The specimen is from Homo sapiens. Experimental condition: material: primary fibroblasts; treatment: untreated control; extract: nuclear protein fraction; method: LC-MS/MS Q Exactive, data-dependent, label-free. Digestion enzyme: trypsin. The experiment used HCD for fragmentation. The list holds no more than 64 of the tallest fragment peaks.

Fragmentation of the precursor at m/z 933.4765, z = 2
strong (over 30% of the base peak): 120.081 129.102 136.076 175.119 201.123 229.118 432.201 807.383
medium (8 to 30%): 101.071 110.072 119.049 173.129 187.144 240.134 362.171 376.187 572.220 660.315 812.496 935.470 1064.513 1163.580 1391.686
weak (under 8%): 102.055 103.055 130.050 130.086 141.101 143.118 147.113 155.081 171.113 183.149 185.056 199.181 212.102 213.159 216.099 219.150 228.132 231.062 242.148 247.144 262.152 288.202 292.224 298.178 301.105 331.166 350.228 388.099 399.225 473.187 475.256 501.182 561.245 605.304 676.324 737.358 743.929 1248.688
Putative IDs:
1) DLFVDLVEKFVEPC(cam)R - very strong, 99%
Chemical formula: C85H132N20O25S
Mass error: -0.5 ppm
Explained intensity: 56%
Precursor neutral mass: 1864.938 Da
Identified fragments:
- 120.081: immonium F
- 229.118: b2
- 201.123: a2
- 175.119: y1
- 807.383: y6
- 432.201: y3
- 376.187: b3
- 1064.513: y8
- 362.171: internal-FVD
- 1163.580: y9
- 660.315: y5
- 935.470: y7
- 1391.686: y11
- 213.159: internal-LV
- 247.144: internal-FV
- 475.256: b4
- 102.055: immonium E
- 561.245: y4
- 219.150: internal-FV-CO